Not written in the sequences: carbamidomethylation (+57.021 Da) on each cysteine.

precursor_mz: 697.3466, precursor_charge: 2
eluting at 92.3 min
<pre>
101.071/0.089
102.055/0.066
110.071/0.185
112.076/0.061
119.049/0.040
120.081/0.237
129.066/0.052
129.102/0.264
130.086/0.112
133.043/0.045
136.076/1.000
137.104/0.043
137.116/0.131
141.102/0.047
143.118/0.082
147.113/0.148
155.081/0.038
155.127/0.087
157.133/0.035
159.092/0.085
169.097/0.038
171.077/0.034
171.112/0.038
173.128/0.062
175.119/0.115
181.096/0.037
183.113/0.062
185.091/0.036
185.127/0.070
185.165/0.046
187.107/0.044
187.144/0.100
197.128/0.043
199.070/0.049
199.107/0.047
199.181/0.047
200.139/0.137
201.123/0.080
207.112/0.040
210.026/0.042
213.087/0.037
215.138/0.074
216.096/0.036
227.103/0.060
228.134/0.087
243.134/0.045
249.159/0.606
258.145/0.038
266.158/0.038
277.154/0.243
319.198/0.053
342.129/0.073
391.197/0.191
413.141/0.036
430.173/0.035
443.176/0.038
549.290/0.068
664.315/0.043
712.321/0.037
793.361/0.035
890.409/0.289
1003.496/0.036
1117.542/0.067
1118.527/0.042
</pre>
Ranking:
1. YINLPEDTETAK - confident, 99%
Mods: none | Elemental formula: C61H96N14O23 | Calculated mass: 1392.6773 Da | Precursor error: +1.0 ppm | Matched intensity: 59% | Measured neutral mass: 1392.679 Da | Order not shown by the fragments: Y1-I2, T8-E9, T10-A11
Fragment ions:
102.055	immonium E
129.102	y1-H2O
130.086	y1-NH3
136.076	immonium Y
147.113	y1
199.107	int PE-CO
200.139	y2-H2O
201.123	y2-NH3
227.103	int PE
228.134	int IN
249.159	a2
277.154	b2
319.198	y3
342.129	int PED
391.197	b3
443.176	int PEDT
549.290	y5
664.315	y6
793.361	y7
890.409	y8
1003.496	y9
1117.542	y10

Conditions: The specimen is from Homo sapiens. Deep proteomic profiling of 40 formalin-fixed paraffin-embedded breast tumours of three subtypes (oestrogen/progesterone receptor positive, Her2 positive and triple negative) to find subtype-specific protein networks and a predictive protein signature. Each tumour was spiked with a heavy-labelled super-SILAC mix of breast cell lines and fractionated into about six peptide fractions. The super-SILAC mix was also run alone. Recorded for this sample: material: breast tumour tissue (FFPE) spiked with super-SILAC mix. The spectra were recorded with HCD fragmentation.